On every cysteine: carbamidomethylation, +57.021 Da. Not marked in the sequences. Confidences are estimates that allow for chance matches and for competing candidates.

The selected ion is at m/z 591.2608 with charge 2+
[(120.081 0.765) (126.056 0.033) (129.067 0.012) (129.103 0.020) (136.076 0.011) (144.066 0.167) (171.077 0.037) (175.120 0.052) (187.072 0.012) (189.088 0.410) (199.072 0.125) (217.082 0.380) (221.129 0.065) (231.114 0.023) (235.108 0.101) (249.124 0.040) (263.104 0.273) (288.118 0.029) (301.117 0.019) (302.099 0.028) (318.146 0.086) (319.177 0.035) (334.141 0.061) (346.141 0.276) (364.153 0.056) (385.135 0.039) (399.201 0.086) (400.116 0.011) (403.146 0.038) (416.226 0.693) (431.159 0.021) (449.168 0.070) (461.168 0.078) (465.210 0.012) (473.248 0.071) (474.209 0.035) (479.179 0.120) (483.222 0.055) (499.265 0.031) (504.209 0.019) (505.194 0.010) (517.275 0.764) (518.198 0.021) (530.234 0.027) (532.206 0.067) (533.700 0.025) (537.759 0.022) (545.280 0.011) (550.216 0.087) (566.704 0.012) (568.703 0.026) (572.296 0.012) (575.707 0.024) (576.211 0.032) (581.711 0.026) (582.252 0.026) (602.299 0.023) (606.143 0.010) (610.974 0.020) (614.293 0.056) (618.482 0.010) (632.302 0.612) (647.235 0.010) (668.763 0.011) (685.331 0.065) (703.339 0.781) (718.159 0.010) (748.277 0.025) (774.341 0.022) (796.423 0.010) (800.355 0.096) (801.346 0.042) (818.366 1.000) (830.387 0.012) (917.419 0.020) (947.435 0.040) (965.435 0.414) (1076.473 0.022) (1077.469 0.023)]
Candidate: DTFDADTPGSR
Reliability: 0.99
Other possibilities: nothing close
Mods: none; Monoisotopic mass: 1180.4996 Da; Error: +6.3 ppm; Explained intensity: 88%; Bond coverage: 8 of 10; Source protein: Voltage-dependent L-type calcium channel subunit beta-1 (CACNB1, Q02641); Position in protein: 498-508; Observed mass: 1180.507 Da; Order not fixed by the main ion series: D1-T2, G9-S10
Ions assigned:
818.37,y8
703.34,y7
120.08,imm F
517.28,y5
416.23,y4
632.30,y6
965.44,y9
189.09,a2
217.08,b2
346.14,b3-H2O
263.10,int. FD
199.07,b2-H2O
479.18,b4
235.11,int. FD-CO
800.36,y8-H2O
550.22,b5
399.20,y4-NH3
461.17,b4-H2O
449.17,int. FDAD
532.21,b5-H2O
221.13,int. TF-CO
685.33,y7-H2O
334.14,int. FDA
364.15,b3
614.29,y6-H2O
483.22,y9(2+)
175.12,y1
801.35,y8-NH3
249.12,int. TF
403.15,int. DADT
319.18,y3
499.27,y5-H2O
288.12,int. ADT
302.10,int. DAD
582.25,precursor-H2O(2+)
748.28,b7-H2O
231.11,int. TF-H2O
187.07,int. DA
647.24,b6-H2O

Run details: Organism of origin: Homo sapiens. Method used for fragmentation: HCD.